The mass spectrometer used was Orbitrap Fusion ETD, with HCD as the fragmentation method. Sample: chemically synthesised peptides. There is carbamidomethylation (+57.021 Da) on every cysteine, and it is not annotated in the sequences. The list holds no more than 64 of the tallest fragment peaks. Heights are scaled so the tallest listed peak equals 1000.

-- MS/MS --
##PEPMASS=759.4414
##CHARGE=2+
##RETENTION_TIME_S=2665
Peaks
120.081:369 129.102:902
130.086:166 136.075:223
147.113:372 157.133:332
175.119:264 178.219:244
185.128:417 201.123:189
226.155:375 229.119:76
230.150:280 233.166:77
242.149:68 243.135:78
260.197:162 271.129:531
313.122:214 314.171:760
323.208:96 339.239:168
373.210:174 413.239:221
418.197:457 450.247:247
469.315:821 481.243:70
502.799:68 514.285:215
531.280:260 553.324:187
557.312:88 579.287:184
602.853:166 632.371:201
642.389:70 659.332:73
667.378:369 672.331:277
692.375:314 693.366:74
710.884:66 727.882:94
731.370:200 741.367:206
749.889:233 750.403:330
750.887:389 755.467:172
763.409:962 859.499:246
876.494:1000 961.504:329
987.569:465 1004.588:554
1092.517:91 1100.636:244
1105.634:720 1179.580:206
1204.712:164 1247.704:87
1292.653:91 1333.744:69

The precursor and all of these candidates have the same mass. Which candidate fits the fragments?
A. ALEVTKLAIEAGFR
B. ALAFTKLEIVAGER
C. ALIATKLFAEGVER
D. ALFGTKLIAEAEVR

Answer: A

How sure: confident, 99%
Annotation: {"immonium F": 120.081, "a2": 157.133, "y1": 175.119, "b2": 185.128, "VT internal": 201.123, "EV internal": 229.119, "TK internal": 230.150, "LE internal": 243.135, "b3": 314.171, "b4": 413.239, "y4": 450.247, "y9^2+": 502.799, "b5": 514.285, "y10^2+": 553.324, "y5": 579.287, "y11^2+": 602.853, "b6": 642.389, "y12^2+": 667.378, "y6": 692.375, "b7": 755.467, "y7": 763.409, "y8": 876.494, "y9-NH3": 987.569, "y9": 1004.588, "y10": 1105.634, "y11": 1204.712, "y12": 1333.744}